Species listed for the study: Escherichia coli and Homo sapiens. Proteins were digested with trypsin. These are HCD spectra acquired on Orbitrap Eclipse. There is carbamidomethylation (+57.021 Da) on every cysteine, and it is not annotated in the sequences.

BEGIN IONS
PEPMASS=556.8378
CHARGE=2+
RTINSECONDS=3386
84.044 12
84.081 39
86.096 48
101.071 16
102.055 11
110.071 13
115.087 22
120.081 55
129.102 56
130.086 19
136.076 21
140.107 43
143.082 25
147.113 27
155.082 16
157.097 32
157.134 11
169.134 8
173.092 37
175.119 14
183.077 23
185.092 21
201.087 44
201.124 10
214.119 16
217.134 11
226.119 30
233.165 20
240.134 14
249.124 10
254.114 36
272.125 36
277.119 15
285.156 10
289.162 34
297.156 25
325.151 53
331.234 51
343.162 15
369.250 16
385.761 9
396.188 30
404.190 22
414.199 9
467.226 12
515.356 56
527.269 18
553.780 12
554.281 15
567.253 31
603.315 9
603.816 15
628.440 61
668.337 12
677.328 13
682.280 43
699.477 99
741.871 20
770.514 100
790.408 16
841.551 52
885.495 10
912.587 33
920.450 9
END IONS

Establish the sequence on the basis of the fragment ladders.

Precursor at m/z 556.8378 and 2+, hence neutral mass 1111.661 Da.

y series, read from the C-terminus, beginning at water plus a proton (19.018):
y1 147.113: +128.095 = K
y ion 331.234: +184.121 = a gap consistent with A + L/I
y ion 515.356: +184.122 = a gap consistent with A + L/I
y ion 628.440: +113.084 = L/I
y ion 699.477: +71.037 = A
y ion 770.514: +71.037 = A
y ion 841.551: +71.037 = A
y ion 912.587: +71.036 = A
Delta (MH+ - last y): 200.08 = a gap consistent with A + E

From a start of one proton (1.007), the b ions read from the N-terminal end:
b2 201.087: +200.080 = a gap consistent with A + E
b3 272.125: +71.038 = A
b4 343.162: +71.037 = A
b5 414.199: +71.037 = A

Putting the steps together: [200.080]AAAAL[184.122][184.121]K. This is not a full sequence. Any L could be I.

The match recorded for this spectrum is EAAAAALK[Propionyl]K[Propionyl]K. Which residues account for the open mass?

EA weighs 200.080, for the gap of 200.080.
K[Propionyl] weighs 184.121, for the gap of 184.122.
K[Propionyl] weighs 184.121, for the gap of 184.121.
The peptide's calculated mass is 1111.660 Da.

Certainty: 90%
Ions assigned: 147.11 y1, 331.23 y2, 515.36 y3, 628.44 y4, 699.48 y5, 770.51 y6, 385.76 y6++, 841.55 y7, 912.59 y8, 201.09 b2, 272.13 b3, 343.16 b4, 414.20 b5, 129.10 y1-H2O, 130.09 y1-NH3, 183.08 b2-H2O, 254.11 b3-H2O, 325.15 b4-H2O, 396.19 b5-H2O, 467.23 b6-H2O, 102.06 a1, 173.09 a2, 115.09 internal AA-CO, 143.08 internal AA, 214.12 internal AAA, 285.16 internal AAAA, 369.25 internal K[Propionyl]K[Propionyl], 84.04 imm E-H2O, 84.08 imm K-NH3, 86.10 imm L/I